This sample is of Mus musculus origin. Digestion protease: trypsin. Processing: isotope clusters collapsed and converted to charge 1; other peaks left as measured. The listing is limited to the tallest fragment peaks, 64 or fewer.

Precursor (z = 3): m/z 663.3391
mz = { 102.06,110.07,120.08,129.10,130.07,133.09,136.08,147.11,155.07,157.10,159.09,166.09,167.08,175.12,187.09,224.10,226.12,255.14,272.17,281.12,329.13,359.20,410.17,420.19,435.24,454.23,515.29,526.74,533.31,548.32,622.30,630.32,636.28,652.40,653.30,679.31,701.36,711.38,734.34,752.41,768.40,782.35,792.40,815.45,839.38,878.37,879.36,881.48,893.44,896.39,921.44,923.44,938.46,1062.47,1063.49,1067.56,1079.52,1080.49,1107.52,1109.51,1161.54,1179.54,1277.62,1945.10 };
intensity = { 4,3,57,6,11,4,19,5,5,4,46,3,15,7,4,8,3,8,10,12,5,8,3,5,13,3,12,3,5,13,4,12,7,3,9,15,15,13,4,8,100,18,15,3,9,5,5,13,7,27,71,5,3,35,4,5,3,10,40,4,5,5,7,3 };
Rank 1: [-17.0265]-QRPEQGLEWIGYIYPR, 99%
Modified residues: cyclisation to pyroglutamate on the N-terminus; Monoisotopic mass: 1986.9952 Da; Mass error: +0.1 ppm; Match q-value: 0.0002; Source protein: Immunoglobulin heavy variable 1-78 (Ighv1-78, A0A0G2JGN3); Organism: Mus musculus; Order not fixed by the main ion series: Q1-Q5
Fragment matches: imm(E) 102.06, imm(Y) 136.08, imm(W) 159.09, y1 175.12, y2-NH3 255.14, y2 272.17, y3 435.24, y4 548.32, b5 622.30, b11-H2O^2+ 630.32, b6 679.31, y5 711.38, y6 768.40, b7 792.40, y7 881.48, b8 921.44, y8 1067.56, a9 1079.52, b9 1107.52, b11 1277.62